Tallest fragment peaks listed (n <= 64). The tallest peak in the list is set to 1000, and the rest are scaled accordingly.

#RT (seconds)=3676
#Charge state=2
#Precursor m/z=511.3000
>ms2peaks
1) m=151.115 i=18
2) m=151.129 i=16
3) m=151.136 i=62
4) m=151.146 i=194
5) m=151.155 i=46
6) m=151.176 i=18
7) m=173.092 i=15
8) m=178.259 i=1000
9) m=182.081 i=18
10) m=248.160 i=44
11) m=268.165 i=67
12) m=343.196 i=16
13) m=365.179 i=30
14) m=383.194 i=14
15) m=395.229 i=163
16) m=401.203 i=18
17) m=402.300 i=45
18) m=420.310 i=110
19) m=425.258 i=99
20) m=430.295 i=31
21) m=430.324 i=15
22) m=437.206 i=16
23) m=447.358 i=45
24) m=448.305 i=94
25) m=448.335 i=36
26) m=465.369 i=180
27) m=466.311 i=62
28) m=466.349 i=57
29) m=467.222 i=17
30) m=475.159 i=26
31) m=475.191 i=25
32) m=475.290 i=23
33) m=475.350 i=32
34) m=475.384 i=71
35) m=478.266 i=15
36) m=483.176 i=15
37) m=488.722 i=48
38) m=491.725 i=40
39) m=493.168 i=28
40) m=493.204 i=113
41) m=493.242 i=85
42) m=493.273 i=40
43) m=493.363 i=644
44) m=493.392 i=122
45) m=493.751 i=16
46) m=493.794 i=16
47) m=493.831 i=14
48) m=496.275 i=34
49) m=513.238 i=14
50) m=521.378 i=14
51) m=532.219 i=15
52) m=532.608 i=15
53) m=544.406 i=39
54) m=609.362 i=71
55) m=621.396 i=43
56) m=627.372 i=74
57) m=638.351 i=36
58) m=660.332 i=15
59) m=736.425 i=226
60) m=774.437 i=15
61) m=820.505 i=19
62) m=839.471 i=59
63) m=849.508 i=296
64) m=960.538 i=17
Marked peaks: y2 at 248.16, y3 at 395.23, y5 at 621.40, y6 at 736.43, y7 at 849.51, y7(2+) at 425.26, b2 at 173.09, b4 at 401.20, b6 at 627.37, b7 at 774.44, b3-18 at 268.17, b4-18 at 383.19, b5-18 at 496.28, b6-18 at 609.36, int(LLFT) at 475.29
Candidate sequences:
1) ATIDLLFTK (confidence 99%)
PTMs: none | Monoisotopic mass: 1020.5855 Da | Matched intensity: 24% | Bonds covered: 5 of 8 | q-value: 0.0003 | Source protein: Bridge-like lipid transfer protein family member 1 (BLTP1, Q2LD37) | Location: 393-401

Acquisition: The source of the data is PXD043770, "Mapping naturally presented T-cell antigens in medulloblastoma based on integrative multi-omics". Derived from Homo sapiens. The peptides under study were measured in the absence of a protease digestion step. Instrument and fragmentation method: Orbitrap Fusion Lumos, CID.